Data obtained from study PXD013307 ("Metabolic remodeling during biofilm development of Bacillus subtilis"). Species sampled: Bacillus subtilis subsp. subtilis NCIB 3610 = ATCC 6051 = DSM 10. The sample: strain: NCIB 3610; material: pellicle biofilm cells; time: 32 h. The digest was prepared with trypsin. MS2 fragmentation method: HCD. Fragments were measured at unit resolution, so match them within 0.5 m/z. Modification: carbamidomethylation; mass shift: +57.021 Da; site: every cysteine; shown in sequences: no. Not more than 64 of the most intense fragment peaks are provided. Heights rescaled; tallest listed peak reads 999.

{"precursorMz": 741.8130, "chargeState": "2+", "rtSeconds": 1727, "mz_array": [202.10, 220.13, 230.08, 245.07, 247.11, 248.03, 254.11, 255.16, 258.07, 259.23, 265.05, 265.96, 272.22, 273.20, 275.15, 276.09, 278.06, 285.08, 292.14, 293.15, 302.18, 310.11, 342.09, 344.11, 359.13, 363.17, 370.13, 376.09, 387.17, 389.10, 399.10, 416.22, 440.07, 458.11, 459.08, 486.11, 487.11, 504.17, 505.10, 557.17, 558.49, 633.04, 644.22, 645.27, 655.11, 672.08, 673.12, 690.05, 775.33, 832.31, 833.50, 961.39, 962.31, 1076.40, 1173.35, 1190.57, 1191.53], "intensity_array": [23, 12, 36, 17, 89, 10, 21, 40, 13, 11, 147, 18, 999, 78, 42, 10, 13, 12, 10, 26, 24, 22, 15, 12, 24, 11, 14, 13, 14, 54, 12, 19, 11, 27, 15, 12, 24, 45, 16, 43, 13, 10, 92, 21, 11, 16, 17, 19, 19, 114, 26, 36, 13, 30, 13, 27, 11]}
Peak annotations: 272.22 = y2; 557.17 = y5; 644.22 = y6; 832.31 = y8; 961.39 = y9; 1076.40 = y10; 1190.57 = y11; 293.15 = b2; 254.11 = y2-H2O; 255.16 = y2-NH3; 275.15 = b2-H2O; 389.10 = b3-H2O; 504.17 = b4-H2O; 265.05 = a2; 645.27 = y6 iso1; 833.50 = y8 iso1; 962.31 = y9 iso1; 1191.53 = y11 iso1
ID: EYNDEGMSGIDPR - 99%
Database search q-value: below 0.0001; Order taken from the database: E1-Y2, G6-M7, G9-D11, P12-R13